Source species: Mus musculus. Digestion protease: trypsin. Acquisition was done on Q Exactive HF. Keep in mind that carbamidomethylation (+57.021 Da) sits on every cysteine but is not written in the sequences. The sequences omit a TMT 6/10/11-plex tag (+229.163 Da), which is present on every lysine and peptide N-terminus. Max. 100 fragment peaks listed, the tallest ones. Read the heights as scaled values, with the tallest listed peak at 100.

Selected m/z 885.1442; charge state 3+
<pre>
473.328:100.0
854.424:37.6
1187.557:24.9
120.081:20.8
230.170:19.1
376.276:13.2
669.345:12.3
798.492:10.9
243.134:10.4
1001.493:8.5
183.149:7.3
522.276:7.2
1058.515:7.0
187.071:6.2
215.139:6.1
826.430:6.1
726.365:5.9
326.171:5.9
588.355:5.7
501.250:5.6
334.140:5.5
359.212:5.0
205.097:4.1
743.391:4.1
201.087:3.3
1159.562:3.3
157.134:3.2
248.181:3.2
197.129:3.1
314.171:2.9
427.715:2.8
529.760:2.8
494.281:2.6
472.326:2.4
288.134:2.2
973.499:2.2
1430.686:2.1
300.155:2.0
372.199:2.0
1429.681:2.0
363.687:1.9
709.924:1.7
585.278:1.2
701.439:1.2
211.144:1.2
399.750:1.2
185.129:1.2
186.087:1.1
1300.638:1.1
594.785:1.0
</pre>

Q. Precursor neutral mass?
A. Take the m/z, subtract 1.00728, multiply what remains by 3, and you get 2652.411 Da.

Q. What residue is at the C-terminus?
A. Lysine, written K.

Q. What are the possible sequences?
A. EYFGQFGEIEAIELPIDPK
Probability correct: 0.99

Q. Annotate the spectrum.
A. F immonium at 120.081 | internal-AI-CO at 157.134 | internal-LP-CO at 183.149 | internal-AI at 185.129 | internal-GQ at 186.087 | internal-GE at 187.071 | internal-EA at 201.087 | internal-FG at 205.097 | internal-LP at 211.144 | internal-EI-CO at 215.139 | tag ion at 230.170 | internal-EI at 243.134 | internal-GEI at 300.155 | internal-IEA at 314.171 | internal-PID at 326.171 | internal-FGE at 334.140 | b1 at 359.212 | y1 at 376.276 | y5++ at 399.750 | y2 at 473.328 | a2 at 494.281 | b2 at 522.276 | y3 at 588.355 | b3 at 669.345 | y4 at 701.439 | b4 at 726.365 | y5 at 798.492 | a5 at 826.430 | b5 at 854.424 | a6 at 973.499 | b6 at 1001.493 | b7 at 1058.515 | a8 at 1159.562 | b8 at 1187.557 | b9 at 1300.638 | b10 at 1429.681 | b10 M+1 at 1430.686

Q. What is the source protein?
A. Heterogeneous nuclear ribonucleoprotein A/B (Hnrnpab, Q99020), residues 177 to 195.

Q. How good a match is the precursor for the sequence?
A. Calculated m/z: 885.1437; error: +0.6 ppm.

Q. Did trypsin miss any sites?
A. It has none.